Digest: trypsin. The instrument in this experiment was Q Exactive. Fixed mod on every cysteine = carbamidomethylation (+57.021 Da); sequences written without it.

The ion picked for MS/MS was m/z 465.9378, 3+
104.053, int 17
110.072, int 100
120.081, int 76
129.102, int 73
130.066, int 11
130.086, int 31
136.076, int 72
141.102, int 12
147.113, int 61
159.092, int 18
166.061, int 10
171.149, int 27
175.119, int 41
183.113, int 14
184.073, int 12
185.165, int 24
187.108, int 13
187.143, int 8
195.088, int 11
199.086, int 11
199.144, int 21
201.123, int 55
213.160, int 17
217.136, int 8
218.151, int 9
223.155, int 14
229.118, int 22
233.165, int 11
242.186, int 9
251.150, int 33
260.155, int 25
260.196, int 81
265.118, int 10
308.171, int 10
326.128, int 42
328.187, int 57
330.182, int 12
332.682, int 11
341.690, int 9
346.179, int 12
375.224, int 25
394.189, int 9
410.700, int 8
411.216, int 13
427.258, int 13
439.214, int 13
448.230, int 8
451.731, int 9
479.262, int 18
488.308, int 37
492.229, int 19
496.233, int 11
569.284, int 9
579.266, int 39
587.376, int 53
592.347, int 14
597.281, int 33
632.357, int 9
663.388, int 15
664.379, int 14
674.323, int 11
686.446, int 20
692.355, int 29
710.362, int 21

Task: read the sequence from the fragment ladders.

In neutral form, the 3+ precursor at m/z 465.9378 has a mass of 1394.792 Da.

y-ion series, C-terminus onward, starting at 19.018 (water plus a proton):
y1 147.113: +128.095 = K
y2 260.196: +113.083 = L/I
y3 375.224: +115.028 = D
y4 488.308: +113.084 = L/I
y5 587.376: +99.068 = V
y6 686.446: +99.070 = V
The last y ion falls 709.35 short of MH+, which corresponds to a gap of unknown composition

b ions read from the N-terminal end; the starting point is a proton (1.007):
b 326.128: +325.121 = a gap of unknown composition
b 439.214: +113.086 = L/I
b 496.233: +57.019 = G
b 597.281: +101.048 = T
b 710.362: +113.081 = L/I

What the steps support is (325.121 Da)LGTLVVLDLK; they leave the rest open. Leu and Ile weigh the same, so both are written L.

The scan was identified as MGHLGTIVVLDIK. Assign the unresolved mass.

The gap of 325.121 is MGH, calculated 325.121.
Peptide mass: 1394.796 Da (calculated).

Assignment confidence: 99%
Matched peaks: immonium M (104.053); immonium H (110.072); y1-18 (129.102); y1-17 (130.086); y1 (147.113); y2-18 (242.186); y2 (260.196); internal GHL (308.171); b3 (326.128); internal VLD (328.187); y3 (375.224); a4 (411.216); internal VVLD (427.258); b4 (439.214); y4 (488.308); b5 (496.233); a6 (569.284); b6-18 (579.266); y5 (587.376); b6 (597.281); y6 (686.446); b7-18 (692.355); b7 (710.362)